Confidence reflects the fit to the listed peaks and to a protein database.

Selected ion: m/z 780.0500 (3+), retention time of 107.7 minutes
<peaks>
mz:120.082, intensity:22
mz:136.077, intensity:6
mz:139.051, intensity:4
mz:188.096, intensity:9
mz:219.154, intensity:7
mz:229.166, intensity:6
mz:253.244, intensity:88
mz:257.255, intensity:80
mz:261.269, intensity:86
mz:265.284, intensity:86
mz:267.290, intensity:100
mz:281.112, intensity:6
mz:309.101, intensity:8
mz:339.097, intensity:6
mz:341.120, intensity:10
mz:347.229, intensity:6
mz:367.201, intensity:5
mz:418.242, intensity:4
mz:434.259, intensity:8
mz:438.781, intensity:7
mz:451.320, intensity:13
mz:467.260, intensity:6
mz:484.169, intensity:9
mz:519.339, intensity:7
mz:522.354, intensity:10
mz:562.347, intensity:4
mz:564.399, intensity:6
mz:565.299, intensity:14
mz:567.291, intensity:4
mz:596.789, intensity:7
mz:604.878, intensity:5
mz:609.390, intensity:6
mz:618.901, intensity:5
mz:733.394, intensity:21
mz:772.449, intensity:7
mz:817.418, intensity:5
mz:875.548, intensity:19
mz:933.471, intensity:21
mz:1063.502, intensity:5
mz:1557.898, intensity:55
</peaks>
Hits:
* (+304.21)-EMPAAEQMC(+57.02)FETSAK(+304.21) 90%
Modified residues: a TMTpro tag on the N-terminus, carbamidomethylation on C9 and a TMTpro tag on K15
Formula: C87[13C]14H162N20[15N]4O32S3
Precursor error: -0.8 ppm
Explained intensity: 15%
Bond coverage: 7 of 14
Organism: Cricetulus griseus
Precursor neutral mass: 2337.128 Da
Residues the ladder does not order: P3-A4, A5-E6, Q7-T12
Ions assigned:
  451.32 y(1) +K(+304.21)
  522.35 y(2) +A
  609.39 y(3) +S
  434.26 b(1) +(+304.21)-E
  565.30 b(2) +M
  733.39 b(4) +PA
  933.47 b(6) +AE
  120.08 Imm-F

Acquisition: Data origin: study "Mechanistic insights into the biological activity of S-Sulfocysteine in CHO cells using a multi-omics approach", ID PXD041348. Sample origin: Cricetulus griseus. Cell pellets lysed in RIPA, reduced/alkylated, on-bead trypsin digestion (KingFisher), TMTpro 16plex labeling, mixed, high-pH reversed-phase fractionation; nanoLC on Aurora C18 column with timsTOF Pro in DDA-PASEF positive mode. Experimental condition: run type: fraction series; strain: CHO-K1 GS; material: cells; extract: tryptic peptides, high pH reversed-phase fraction; fraction: fraction 2. Proteins were subjected to digestion with trypsin. Acquisition was done on timsTOF Pro.